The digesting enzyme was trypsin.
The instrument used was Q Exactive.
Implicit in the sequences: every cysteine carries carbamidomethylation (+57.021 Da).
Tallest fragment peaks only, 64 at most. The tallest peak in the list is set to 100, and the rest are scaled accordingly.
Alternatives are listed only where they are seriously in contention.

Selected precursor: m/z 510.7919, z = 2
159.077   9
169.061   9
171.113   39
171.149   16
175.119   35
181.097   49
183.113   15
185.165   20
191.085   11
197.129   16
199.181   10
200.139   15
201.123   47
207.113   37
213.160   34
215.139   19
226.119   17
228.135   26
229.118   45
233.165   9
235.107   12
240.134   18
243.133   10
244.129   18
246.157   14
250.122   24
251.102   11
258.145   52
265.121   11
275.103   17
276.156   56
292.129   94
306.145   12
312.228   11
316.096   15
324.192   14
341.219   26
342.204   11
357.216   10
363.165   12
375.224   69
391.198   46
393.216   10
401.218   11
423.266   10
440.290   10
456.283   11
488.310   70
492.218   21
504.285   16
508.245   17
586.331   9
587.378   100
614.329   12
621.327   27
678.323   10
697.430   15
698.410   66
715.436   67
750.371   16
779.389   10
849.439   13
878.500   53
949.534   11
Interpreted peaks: 276.16 -> y2 +EK, 375.22 -> y3 +V, 488.31 -> y4 +L, 587.38 -> y5 +V, 715.44 -> y6 +Q, 878.50 -> y7 +Y, 949.53 -> y8 +A, 306.15 -> b3 +AAY, 258.15 -> y2-H2O, 357.22 -> y3-H2O, 697.43 -> y6-H2O, 698.41 -> y6-NH3, 312.23 -> int VLV, 324.19 -> int LVE-H2O, 341.22 -> int QVL, 342.20 -> int LVE, 363.17 -> int AYQ, 391.20 -> int YQV, 440.29 -> int QVLV, 504.29 -> int YQVL
Putative peptide: AAYQVLVEK (confidence 0.99)
Mods: none; Molecular formula: C47H77N11O14; Theoretical neutral mass: 1019.5651 Da; Precursor mass error: +4.0 ppm; Bond coverage: 7 of 8; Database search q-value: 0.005; Stretches of unproven order: E8-K9